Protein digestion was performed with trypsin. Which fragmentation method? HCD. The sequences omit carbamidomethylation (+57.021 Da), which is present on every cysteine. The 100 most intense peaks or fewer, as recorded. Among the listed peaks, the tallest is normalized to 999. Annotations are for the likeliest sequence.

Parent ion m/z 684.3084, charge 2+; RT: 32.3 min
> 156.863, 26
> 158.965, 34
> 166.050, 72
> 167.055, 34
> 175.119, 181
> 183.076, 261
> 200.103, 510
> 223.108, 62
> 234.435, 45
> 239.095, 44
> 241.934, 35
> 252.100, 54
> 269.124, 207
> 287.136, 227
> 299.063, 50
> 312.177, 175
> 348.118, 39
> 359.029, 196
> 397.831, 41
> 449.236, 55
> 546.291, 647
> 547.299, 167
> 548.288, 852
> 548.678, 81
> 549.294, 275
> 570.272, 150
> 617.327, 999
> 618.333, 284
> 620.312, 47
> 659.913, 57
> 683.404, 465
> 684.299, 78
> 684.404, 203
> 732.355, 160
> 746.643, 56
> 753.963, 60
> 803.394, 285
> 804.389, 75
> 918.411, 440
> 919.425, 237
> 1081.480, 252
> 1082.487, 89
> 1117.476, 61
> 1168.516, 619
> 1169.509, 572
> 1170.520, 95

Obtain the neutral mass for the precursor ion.
1366.602 Da = 2 × (m/z − 1.00728).

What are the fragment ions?
175.119 y(1)
312.177 y(2)
449.236 y(3)
546.291 y(4)
617.327 y(5)
732.355 y(6)
803.394 y(7)
918.411 y(8)
1081.480 y(9)
1168.516 y(10)
200.103 b(2)
287.136 b(3)
183.076 b(2)-NH3
269.124 b(3)-H2O
547.299 y(4) isotope
618.333 y(5) isotope
1082.487 y(9) isotope
1169.509 y(10) isotope
1170.520 y(10) 2nd isotope

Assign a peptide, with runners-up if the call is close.
- AQSYDADAPHHR, firm

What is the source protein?
Cytochrome c domain-containing protein (B9G79_10820, A0A1Z3N971, Bdellovibrio bacteriovorus), residues 47 to 58.

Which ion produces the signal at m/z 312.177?
The signal at m/z 312.177 corresponds to y(2), namely the last 2 residues (HR), charge 1+.